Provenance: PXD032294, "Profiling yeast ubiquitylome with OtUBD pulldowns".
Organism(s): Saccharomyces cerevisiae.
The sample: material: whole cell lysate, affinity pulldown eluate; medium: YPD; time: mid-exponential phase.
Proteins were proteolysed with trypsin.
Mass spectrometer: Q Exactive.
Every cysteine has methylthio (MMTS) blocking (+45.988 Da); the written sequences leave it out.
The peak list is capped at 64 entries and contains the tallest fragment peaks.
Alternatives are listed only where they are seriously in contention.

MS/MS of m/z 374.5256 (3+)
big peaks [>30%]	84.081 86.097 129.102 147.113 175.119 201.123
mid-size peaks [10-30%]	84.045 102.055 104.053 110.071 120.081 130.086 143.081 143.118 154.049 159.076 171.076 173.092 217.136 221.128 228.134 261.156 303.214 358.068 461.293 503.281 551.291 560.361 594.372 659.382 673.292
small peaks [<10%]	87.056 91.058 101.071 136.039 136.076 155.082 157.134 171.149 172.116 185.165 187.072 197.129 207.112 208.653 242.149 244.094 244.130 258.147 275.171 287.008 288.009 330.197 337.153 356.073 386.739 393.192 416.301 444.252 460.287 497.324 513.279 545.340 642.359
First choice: SM(ox)DINELKR
Est. probability: 99%
Modifications: oxidation on M2 | Calculated mass: 1120.5547 Da | Precursor mass error: +0.3 ppm | Intensity explained: 37% | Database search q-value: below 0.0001
What each peak is:
- 84.045: Imm-E-18
- 84.081: Imm-K-17
- 86.097: Imm-L/I
- 87.056: Imm-N
- 102.055: Imm-E
- 104.053: Imm-M
- 171.076: b2-64
- 175.119: y1
- 208.653: y3(2+)
- 303.214: y2
- 330.197: y5(2+)
- 386.739: y6(2+)
- 416.301: y3
- 444.252: y7(2+)
- 545.340: y4
- 642.359: y5-17
- 659.382: y5